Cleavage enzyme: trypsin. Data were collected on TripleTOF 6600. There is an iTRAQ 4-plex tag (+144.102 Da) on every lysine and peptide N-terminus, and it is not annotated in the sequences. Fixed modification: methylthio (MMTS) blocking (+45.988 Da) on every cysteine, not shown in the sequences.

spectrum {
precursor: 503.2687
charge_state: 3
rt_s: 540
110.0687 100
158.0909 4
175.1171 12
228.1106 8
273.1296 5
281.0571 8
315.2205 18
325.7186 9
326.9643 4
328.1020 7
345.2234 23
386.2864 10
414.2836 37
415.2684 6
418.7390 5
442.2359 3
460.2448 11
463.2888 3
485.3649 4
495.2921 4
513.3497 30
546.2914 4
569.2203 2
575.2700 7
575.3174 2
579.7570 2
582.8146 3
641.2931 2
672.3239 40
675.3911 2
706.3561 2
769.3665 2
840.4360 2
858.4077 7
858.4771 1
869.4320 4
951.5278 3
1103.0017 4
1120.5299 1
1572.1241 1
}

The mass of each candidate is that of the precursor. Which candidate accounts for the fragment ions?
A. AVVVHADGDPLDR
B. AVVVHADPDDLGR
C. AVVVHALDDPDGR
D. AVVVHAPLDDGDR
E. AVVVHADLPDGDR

Choice B (AVVVHADPDDLGR).

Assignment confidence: 99%
Interpreted peaks:
110.07,imm(H)
158.09,y1-NH3
175.12,y1
315.22,b2
345.22,y3
386.29,a3
414.28,b3
418.74,b7++
442.24,y4-H2O
460.24,y4
513.35,b4
575.27,y5
672.32,y6
858.41,y8